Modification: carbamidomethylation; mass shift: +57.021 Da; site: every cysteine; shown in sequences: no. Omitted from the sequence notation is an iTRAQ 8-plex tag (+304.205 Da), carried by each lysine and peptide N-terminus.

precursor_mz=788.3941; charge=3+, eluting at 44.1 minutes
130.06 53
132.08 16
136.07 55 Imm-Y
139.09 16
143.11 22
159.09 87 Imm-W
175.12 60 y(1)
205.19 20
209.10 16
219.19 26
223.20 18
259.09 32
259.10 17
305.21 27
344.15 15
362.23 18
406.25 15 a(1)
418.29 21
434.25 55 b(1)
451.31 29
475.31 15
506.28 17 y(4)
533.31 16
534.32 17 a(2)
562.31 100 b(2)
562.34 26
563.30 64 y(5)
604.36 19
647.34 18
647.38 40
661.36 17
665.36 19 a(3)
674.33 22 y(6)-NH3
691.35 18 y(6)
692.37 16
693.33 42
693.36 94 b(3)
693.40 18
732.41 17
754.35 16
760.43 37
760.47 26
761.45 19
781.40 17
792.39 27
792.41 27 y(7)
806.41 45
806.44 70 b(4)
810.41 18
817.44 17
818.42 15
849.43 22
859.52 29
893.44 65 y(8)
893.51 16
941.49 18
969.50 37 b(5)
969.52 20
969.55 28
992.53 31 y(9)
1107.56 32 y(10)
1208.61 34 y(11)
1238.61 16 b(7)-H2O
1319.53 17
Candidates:
- EQMIYWTDVTTQGSMIR	secure, 99%
Formula: C96[13C]7H163N26[15N]O32S2
Precursor error: +0.0 ppm
Share of listed intensity explained: 49%
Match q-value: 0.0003
From protein: EGF-like domain-containing protein (LRP1, A0ABI7YCZ1)
Taxon: Felis catus
Neutral mass: 2362.160 Da
Order not shown by the fragments: S14-I16

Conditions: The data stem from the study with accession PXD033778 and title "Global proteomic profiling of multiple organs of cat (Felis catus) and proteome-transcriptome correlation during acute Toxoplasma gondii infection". The sample was taken from Felis catus. The sample: time: 7 days post-infection. The sample was digested using trypsin. The spectra were recorded on TripleTOF 5600.